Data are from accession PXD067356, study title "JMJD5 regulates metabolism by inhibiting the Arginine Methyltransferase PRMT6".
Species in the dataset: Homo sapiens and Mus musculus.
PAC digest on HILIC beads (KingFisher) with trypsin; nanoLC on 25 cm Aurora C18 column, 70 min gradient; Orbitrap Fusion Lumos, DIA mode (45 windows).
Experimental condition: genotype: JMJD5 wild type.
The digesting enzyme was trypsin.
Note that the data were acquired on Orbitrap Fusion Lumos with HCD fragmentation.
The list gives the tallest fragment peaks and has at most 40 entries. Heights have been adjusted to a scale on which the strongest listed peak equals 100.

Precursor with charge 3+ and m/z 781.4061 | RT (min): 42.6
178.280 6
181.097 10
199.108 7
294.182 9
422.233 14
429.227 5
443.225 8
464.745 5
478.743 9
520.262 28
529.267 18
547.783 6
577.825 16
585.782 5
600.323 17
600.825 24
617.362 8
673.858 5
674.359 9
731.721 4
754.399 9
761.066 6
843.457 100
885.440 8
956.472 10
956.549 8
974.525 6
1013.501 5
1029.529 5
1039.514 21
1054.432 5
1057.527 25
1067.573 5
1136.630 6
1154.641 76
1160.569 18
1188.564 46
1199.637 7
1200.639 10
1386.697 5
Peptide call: PLRWSNMATMPTLPETQAGIK (0.90)
Modifications: none | Formula: C103H168N28O30S2 | Monoisotopic mass: 2341.1923 Da | Intensity explained: 78% | Cleavages seen: 9 of 20 | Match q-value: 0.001 | Residues the ladder does not order: P1-N6, P11-T12, P14-E15, T16-A18, G19-K21
Annotation:
- y8, 843.457
- y11, 1154.641
- b10, 1188.564
- b9-H2O^2+, 520.262
- b9, 1057.527
- b9-H2O, 1039.514
- a10, 1160.569
- b9^2+, 529.267
- y11^2+, 577.825
- y8^2+, 422.233
- int(PT-H2O), 181.097
- b8, 956.472
- b8^2+, 478.743
- b6, 754.399
- y6, 617.362
- y9, 956.549
- b7^2+, 443.225
- b7, 885.440
- int(PT), 199.108
- y11-H2O, 1136.630
- b18^2+, 1013.501
- a9, 1029.529
- b10-H2O^2+, 585.782